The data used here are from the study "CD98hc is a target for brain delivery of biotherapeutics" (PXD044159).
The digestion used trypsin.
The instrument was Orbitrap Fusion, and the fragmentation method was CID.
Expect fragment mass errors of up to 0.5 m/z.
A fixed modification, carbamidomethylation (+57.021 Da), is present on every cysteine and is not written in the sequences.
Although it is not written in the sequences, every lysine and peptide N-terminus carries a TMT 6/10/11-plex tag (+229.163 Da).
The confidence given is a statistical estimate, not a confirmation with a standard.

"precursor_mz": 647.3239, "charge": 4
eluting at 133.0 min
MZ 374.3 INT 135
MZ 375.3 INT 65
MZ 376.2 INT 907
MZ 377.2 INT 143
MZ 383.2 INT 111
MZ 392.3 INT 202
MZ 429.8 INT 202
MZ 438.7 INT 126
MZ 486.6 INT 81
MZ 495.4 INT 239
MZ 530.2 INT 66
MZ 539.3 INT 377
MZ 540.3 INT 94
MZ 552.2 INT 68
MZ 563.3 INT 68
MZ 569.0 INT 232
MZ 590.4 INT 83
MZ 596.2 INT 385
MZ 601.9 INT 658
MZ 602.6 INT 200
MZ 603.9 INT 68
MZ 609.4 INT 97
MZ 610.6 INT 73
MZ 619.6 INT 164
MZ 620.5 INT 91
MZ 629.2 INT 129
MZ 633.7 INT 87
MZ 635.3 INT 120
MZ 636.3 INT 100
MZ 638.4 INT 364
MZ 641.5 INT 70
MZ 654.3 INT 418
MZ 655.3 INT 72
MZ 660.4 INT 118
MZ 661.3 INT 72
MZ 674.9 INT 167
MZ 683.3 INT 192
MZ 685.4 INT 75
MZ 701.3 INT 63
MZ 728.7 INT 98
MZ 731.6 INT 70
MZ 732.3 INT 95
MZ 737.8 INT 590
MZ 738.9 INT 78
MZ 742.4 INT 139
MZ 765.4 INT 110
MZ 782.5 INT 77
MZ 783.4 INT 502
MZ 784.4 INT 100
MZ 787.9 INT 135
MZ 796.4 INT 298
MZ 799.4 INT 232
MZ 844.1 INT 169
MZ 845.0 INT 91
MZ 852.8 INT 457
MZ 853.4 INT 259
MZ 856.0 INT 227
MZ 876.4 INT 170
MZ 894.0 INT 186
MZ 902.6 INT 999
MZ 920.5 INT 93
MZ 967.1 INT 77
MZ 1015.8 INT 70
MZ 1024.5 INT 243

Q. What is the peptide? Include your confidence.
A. TSQNSELNNMQDLVEDYK - secure

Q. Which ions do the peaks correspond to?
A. 902.6 = b14++; 376.2 = y1; 783.4 = y4; 852.8 = b13++; 654.3 = y3; 539.3 = y2; 796.4 = b12++; 1024.5 = b16++; 799.4 = y11++; 856.0 = y12++; 392.3 = y4++; 876.4 = b6; 674.9 = b10++; 377.2 = y1 iso1; 742.4 = y10++; 660.4 = b4; 765.4 = y4-H2O; 784.4 = y4 iso1; 609.4 = b9++; 540.3 = y2 iso1; 920.5 = y13++; 967.1 = b15++; 685.4 = y9++; 655.3 = y3 iso1

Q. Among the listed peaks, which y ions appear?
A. y1, y2, y3, y4, y9, y10, y11, y12 and y13.

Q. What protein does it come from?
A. Keratin, type II cytoskeletal 2 epidermal (KRT2, P35908), residues 248 to 265.

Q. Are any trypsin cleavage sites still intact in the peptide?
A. Missed sites: 0.

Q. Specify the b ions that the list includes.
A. b4, b6, b9, b10, b12, b13, b14, b15 and b16.